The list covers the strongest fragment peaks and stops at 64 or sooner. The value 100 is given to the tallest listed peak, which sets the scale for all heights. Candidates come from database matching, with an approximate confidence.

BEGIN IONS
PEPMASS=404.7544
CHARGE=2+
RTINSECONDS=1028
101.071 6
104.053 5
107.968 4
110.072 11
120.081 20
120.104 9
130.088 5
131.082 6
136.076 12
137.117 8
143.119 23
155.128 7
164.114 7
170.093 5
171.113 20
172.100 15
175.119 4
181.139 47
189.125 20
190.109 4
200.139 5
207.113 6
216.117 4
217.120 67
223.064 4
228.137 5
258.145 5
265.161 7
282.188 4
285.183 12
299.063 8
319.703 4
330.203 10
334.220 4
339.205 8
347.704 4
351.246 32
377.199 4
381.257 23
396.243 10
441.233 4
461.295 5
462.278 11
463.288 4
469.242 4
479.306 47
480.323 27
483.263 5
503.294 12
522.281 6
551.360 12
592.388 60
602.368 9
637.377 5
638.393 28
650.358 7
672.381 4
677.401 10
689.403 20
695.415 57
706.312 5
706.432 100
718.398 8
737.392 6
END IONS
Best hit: LGSAVVTR(+6.02) (99%)
Chemical formula: C28[13C]6H63N11O11; Theoretical neutral mass: 807.4910 Da; Error: +4.0 ppm; Share of listed intensity explained: 32%; Observed mass: 807.494 Da
Ions assigned: 695.415 -> y7, 181.139 -> y1, 638.393 -> y6, 480.323 -> y4, 143.119 -> a2, 381.257 -> y3, 171.113 -> b2, 551.360 -> y5, 677.401 -> y7-H2O, 396.243 -> precursor-NH3(2+), 339.205 -> y7-H2O(2+), 164.114 -> y1-NH3, 265.161 -> y2-NH3, 258.145 -> b3, 282.188 -> y2, 319.703 -> y6(2+)

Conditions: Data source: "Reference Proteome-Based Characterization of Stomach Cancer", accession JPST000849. Organism(s): Homo sapiens. Enzyme: trypsin. Data were collected with HCD fragmentation on Q Exactive.